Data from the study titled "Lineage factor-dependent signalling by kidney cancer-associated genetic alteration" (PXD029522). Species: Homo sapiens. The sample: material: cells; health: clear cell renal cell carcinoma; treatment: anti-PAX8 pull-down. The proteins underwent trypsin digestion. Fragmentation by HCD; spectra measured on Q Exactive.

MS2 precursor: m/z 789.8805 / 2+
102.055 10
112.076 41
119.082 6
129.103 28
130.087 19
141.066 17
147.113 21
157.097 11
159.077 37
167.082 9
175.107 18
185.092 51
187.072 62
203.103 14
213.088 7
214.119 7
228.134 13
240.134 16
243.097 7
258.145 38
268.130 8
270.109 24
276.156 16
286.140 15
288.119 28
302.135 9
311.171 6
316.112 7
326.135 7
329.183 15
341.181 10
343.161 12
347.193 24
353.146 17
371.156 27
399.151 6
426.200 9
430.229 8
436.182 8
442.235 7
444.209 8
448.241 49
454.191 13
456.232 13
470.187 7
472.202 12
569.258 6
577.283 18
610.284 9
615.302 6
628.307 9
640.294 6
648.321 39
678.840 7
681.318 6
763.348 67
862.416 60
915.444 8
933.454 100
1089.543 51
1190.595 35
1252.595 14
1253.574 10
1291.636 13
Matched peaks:
- y_9, 933.45
- y_7, 763.35
- b_2, 187.07
- y_8, 862.42
- internal-TT-H2O, 185.09
- y_10, 1089.54
- y_4, 448.24
- y_6, 648.32
- y_2-H2O, 258.15
- a_2, 159.08
- y_11, 1190.60
- b_3, 288.12
- y_1-H2O, 129.10
- b_4-H2O, 371.16
- y_3, 347.19
- b_3-H2O, 270.11
- y_1, 147.11
- y_1-NH3, 130.09
- y_5, 577.28
- internal-TT-CO, 175.11
- y_2, 276.16
- internal-AVD, 286.14
- y_3-H2O, 329.18
- internal-TT, 203.10
- y_12, 1291.64
- internal-K[Formyl]A, 228.13
- b_5-H2O, 472.20
- Imm-E, 102.06
- internal-AET, 302.14
- y_4-H2O, 430.23
- y_9-H2O, 915.44
- internal-DAE, 316.11
Sequence: GETTTK[Formyl]AVDAETAEK (prob. 90%)
Mods: formylation on K6
Protein: Immunoglobulin G-binding protein G (spg, P06654)
Position in protein: 310-324
Measured neutral mass: 1577.746 Da
Order not shown by the fragments: G1-E2